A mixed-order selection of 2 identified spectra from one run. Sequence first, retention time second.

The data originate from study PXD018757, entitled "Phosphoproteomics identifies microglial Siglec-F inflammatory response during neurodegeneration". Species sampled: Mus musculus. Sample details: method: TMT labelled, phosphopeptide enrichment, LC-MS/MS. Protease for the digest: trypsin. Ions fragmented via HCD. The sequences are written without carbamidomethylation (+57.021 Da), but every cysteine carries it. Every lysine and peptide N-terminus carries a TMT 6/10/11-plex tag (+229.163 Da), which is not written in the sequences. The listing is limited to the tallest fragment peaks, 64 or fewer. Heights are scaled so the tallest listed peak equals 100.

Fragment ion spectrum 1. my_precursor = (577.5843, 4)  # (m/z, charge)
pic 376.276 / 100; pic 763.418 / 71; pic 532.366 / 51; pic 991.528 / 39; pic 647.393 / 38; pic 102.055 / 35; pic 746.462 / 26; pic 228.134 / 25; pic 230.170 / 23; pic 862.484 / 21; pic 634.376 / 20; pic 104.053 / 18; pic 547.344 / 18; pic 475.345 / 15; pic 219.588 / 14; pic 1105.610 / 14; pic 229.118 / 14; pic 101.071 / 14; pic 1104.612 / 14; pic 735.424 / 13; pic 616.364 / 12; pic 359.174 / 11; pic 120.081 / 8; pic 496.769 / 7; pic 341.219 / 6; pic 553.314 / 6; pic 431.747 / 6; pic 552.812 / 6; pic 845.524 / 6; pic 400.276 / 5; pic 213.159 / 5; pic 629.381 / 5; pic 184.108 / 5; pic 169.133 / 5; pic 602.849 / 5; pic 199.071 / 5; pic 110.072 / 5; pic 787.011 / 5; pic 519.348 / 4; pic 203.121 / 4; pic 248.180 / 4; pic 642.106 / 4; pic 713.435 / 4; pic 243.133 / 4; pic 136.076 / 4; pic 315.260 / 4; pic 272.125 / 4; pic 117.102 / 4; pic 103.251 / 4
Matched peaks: 376.276 y1 | 763.418 b5 | 532.366 y3 | 991.528 b7 | 647.393 y4 | 102.055 imm. E | 746.462 y5 | 228.134 int VQ | 230.170 tag ion | 862.484 b6 | 634.376 b4 | 104.053 imm. M | 547.344 b3 | 475.345 y2 | 1105.610 b8 isotope | 229.118 int EV | 101.071 imm. Q | 1104.612 b8 | 735.424 a5 | 616.364 b4-H2O | 359.174 int VQM | 120.081 imm. F | 341.219 int LVQ | 553.314 y8^2+ isotope | 552.812 y8^2+ | 845.524 y6 | 400.276 b2 | 213.159 int LV | 629.381 y4-H2O | 519.348 a3 | 243.133 int EL | 315.260 a1 | 272.125 int VDG
Proposed peptide: LGFSEVELVQMVVDGVK
Estimated probability: 0.99
Eluted at 241.9 min

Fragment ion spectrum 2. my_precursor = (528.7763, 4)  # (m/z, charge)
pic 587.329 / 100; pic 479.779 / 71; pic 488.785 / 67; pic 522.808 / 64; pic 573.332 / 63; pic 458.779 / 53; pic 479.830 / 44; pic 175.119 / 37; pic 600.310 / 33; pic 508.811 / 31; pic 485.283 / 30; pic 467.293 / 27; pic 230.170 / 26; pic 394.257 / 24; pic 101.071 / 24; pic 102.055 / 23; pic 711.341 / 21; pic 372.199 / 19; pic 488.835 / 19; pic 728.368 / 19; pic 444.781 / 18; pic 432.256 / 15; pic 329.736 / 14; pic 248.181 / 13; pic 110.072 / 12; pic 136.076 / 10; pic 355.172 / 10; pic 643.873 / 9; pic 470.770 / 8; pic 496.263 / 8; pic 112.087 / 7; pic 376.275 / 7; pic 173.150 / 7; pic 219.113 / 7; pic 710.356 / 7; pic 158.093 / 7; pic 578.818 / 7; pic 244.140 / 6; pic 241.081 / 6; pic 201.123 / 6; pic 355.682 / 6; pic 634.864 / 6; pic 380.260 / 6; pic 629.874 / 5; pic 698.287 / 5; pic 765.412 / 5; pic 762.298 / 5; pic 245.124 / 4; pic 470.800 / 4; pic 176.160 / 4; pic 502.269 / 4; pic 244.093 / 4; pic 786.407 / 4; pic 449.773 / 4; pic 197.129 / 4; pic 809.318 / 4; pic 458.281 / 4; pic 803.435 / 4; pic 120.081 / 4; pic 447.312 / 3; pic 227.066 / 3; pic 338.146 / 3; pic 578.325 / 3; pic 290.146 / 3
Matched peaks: 587.329 b6^2+ | 522.808 b5^2+ | 458.779 b4^2+ | 175.119 y1 | 600.310 y5-H3PO4 | 485.283 y4-H3PO4 | 230.170 tag ion | 394.257 b3^2+ | 101.071 imm. Q | 102.055 imm. E | 372.199 y3-H3PO4 | 728.368 y6-H3PO4 | 329.736 b2^2+ | 643.873 b7^2+ | 112.087 imm. R-NH3 | 158.093 y1-NH3 | 578.818 b6-NH3^2+ | 244.140 y2-H3PO4 | 634.864 b7-H2O^2+ | 698.287 y5 | 765.412 b9^2+ | 244.093 int QD | 449.773 b4-H2O^2+ | 809.318 y6-NH3 | 578.325 b6-H2O^2+
Proposed peptide: AKEEQELQDIQS(ph)R
Estimated probability: 0.99
Eluted at 82.1 min